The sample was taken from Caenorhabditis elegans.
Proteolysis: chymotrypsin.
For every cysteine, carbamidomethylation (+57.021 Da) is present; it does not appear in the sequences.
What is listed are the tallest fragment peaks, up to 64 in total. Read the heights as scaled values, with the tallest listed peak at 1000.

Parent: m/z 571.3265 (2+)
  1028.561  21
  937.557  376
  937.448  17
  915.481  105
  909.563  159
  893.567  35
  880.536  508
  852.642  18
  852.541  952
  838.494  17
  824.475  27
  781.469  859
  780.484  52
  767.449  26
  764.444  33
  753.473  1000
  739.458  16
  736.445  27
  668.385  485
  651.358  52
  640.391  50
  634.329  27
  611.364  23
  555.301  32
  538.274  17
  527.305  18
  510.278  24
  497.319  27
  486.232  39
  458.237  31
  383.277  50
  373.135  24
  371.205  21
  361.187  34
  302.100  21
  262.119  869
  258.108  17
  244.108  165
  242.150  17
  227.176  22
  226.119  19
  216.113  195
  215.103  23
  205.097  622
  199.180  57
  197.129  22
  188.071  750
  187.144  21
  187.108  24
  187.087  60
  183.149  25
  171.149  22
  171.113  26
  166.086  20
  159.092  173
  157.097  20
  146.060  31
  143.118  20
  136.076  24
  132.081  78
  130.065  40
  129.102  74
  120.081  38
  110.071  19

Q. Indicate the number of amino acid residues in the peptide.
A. 11 amino acid residues.

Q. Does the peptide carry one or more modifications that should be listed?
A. None.

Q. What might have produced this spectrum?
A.
* IIRNGGGIVGW | very high, 99%

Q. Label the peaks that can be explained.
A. 753.473 a8, 852.541 a9, 262.119 y2, 781.469 b8, 205.097 y1, 880.536 b9, 668.385 b7, 937.557 b10, 159.092 imm. W, 244.108 y2-H2O, 909.563 a10, 915.481 y9, 129.102 int(VG-CO), 187.087 y1-H2O, 199.180 a2, 651.358 b7-NH3, 640.391 a7, 383.277 b3, 361.187 y3, 764.444 b8-NH3, 497.319 b4, 171.113 int(GI), 611.364 b6, 227.176 b2, 1028.561 y10, 157.097 int(VG), 143.118 int(GI-CO)